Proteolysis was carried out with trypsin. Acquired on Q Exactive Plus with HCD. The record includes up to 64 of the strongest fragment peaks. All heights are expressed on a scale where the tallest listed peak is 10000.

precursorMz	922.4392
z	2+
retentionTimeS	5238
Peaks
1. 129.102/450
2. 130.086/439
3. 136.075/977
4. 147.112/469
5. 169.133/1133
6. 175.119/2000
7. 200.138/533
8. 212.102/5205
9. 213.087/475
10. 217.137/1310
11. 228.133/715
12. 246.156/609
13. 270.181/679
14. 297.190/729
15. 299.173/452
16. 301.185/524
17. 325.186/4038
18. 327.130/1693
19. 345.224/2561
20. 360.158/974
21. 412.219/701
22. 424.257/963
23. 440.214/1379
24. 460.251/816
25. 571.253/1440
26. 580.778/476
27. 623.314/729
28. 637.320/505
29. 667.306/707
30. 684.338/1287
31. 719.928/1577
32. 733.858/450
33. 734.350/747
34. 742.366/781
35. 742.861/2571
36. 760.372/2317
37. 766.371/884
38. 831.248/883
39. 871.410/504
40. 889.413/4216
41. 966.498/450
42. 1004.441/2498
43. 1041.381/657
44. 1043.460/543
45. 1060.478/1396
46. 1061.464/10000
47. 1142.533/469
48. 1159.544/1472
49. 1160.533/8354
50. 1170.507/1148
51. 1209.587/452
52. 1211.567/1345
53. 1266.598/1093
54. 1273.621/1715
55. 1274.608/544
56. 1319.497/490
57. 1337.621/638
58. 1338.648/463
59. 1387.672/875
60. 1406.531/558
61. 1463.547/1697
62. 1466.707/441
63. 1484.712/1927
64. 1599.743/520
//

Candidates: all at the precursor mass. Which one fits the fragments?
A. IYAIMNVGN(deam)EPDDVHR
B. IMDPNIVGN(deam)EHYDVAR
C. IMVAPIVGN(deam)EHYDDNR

B

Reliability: 99%
Annotated peaks:
y1+ 175.12
y2+ 246.16
y3+ 345.22
y4+ 460.25
y5+ 623.31
y6+ 760.37
y7+ 889.41
y8+ 1004.44
y9+ 1061.46
y10+ 1160.53
y10++ 580.78
y11+ 1273.62
y11++ 637.32
y12+ 1387.67
y13+ 1484.71
y13++ 742.86
y14+ 1599.74
b3+ 360.16
b5+ 571.25
b6+ 684.34
y6-H2O+ 742.37
y7-H2O+ 871.41
y9-H2O+ 1043.46
y10-H2O+ 1142.53
y13-H2O+ 1466.71
y13-H2O++ 733.86
y13-NH3++ 734.35
b6-NH3+ 667.31
b7-NH3+ 766.37
a2+ 217.14
NI-CO internal 200.14
PN internal 212.10
DP internal 213.09
NI internal 228.13
IVG internal 270.18
PNI internal 325.19
DPN internal 327.13
PNIV internal 424.26
DPNI internal 440.21
imm. Y 136.08